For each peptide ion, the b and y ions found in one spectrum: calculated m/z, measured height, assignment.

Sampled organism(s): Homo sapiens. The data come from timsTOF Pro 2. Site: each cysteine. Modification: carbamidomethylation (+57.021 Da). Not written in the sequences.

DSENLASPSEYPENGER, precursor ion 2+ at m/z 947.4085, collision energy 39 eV
446.15  277 b4
475.23  577 y4
559.24  184 b5
604.27  338 y5
630.27  522 b6
701.32  392 y6
717.30  999 b7
864.38  338 y7
1177.51  953 y10
1193.50  515 b11
1264.54  215 y11
1335.58  407 y12
1419.59  85 b13
1448.67  223 y13

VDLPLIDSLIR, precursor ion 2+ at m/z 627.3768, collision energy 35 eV
215.10  397 b2
288.20  269 y2
328.19  519 b3
425.24  340 b4
488.32  468 y4
603.35  506 y5
716.43  800 y6
766.43  263 b7
829.51  295 y7
926.57  999 y8
966.55  448 b9
1039.65  205 y9
1154.68  166 y10

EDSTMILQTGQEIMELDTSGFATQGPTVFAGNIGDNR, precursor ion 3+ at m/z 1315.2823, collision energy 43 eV
461.21  708 y4
677.28  408 b6
773.88  575 y15^2
790.37  674 b7
816.40  433 y8
963.46  408 y9
1204.55  108 b11
1249.58  858 y24^2
1333.59  425 b12
1370.65  999 y26^2
1577.74  233 y30^2
1634.28  591 y31^2

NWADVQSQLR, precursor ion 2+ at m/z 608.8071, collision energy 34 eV
301.13  863 b2
372.17  775 b3
487.19  304 b4
503.29  623 y4
631.35  576 y5
714.32  647 b6
730.42  999 y6
845.45  991 y7
916.48  639 y8
1102.56  200 y9

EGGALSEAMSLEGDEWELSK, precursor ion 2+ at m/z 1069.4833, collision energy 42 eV
234.14  581 y2
347.23  999 y3
428.21  520 b5
476.27  724 y4
515.25  816 b6
644.29  948 b7
662.35  469 y5
715.33  775 b8
791.39  479 y6
846.37  591 b9
906.42  571 y7
933.40  754 b10
963.44  469 y8
1092.48  571 y9
1175.52  408 b12
1205.57  316 y10
1232.55  367 b13
1292.60  275 y11
1347.57  530 b14
1423.64  204 y12
1494.68  428 y13

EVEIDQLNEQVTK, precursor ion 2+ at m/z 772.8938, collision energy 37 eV
347.23  440 y3
358.16  893 b3
586.27  839 b5
714.33  586 b6
718.37  586 y6
827.41  599 b7
831.46  706 y7
959.52  959 y8
1070.50  986 b9
1074.54  999 y9
1187.63  586 y10
1316.67  546 y11

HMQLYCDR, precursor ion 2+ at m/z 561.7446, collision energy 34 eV
269.11  999 b2
450.18  329 y3
613.24  479 y4
673.31  315 b5
726.32  349 y5
854.38  561 y6
948.37  383 b7
985.42  431 y7

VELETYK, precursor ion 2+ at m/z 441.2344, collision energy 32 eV
310.18  999 y2
411.22  775 y3
540.27  477 y4
653.35  449 y5
782.39  741 y6

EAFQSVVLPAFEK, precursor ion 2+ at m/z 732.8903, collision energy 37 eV
201.09  882 b2
276.16  413 y2
348.16  321 b3
423.22  611 y3
476.21  160 b4
494.26  222 y4
563.25  592 b5
591.31  999 y5
704.40  870 y6
761.38  364 b7
803.47  715 y7
902.53  888 y8
989.57  567 y9
1117.63  481 y10
1264.69  136 y11

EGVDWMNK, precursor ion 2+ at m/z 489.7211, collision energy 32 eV
261.16  763 y2
392.20  988 y3
578.28  999 y4
693.30  784 y5
792.37  698 y6
849.39  687 y7

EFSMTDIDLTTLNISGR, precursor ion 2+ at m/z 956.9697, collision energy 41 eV
277.12  533 b2
319.17  583 y3
364.15  649 b3
432.26  361 y4
495.19  228 b4
546.30  799 y5
596.24  605 b5
659.38  150 y6
711.27  228 b6
760.43  999 y7
824.35  511 b7
861.48  682 y8
939.38  122 b8
974.56  266 y9
1052.46  205 b9
1089.59  411 y10
1153.51  200 b10
1202.67  272 y11
1254.56  211 b11
1317.70  366 y12
1418.75  244 y13
1481.68  122 b13

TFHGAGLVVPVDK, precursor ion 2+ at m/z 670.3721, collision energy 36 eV
262.14  721 y2
361.21  731 y3
386.18  472 b3
443.20  416 b4
458.26  999 y4
514.24  546 b5
557.33  472 y5
571.26  204 b6
656.40  601 y6
684.35  740 b7
783.41  925 b8
826.50  518 y8
882.48  647 b9
897.54  462 y9
954.56  453 y10
1078.60  333 b11
1091.62  490 y11
1193.63  509 b12

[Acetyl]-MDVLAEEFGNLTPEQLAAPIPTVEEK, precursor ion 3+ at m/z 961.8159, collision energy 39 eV
388.15  895 b3
405.20  843 y3
501.24  610 b4
572.27  688 b5
701.32  869 b6
830.36  753 b7
912.50  843 y8
977.43  428 b8
1027.54  999 y19^2
1034.45  117 b9
1362.62  649 b12
1521.82  285 y14